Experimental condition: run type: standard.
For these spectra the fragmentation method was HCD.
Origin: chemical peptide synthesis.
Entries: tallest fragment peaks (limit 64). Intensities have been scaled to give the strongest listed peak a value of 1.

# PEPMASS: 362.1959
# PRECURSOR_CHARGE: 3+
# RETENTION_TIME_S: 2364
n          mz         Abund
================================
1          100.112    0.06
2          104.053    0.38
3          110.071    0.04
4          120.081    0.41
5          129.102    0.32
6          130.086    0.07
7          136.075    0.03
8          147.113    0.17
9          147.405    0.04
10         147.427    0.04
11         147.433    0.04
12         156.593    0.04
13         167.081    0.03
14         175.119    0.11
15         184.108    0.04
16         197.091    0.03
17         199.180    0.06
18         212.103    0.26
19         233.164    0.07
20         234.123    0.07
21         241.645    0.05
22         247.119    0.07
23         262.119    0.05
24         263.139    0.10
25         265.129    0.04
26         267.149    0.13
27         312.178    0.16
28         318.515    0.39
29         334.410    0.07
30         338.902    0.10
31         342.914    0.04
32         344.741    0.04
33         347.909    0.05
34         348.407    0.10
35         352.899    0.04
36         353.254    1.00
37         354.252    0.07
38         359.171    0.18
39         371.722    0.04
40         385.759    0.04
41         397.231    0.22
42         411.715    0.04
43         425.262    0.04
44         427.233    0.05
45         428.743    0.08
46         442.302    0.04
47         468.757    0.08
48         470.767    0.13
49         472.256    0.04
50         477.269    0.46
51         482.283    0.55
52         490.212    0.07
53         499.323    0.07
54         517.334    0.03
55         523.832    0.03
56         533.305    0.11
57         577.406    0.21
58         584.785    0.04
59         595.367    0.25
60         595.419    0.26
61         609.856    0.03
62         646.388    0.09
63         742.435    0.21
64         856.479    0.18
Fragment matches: y(4) (482.283); y(8)(2+) (477.269); imm(F) (120.081); y(8)(3+) (318.515); imm(M) (104.053); y(5) (595.367); y(6) (742.435); int. PNF (359.171); y(7) (856.479); y(2) (312.178); y(1) (175.119); y(7)(2+) (428.743); y(8)-NH3(2+) (468.757); b(4) (490.212); y(4)(2+) (241.645); imm(H) (110.071); y(3) (425.262); y(2)(2+) (156.593); int. PNFL (472.256); y(6)(2+) (371.722)
ID: MPNFLGLHR
P(correct): 99%
Lower-ranked matches: none close
Chemical formula: C49H77N15O11S | Bond coverage: 8 of 8 | Precursor neutral mass: 1083.566 Da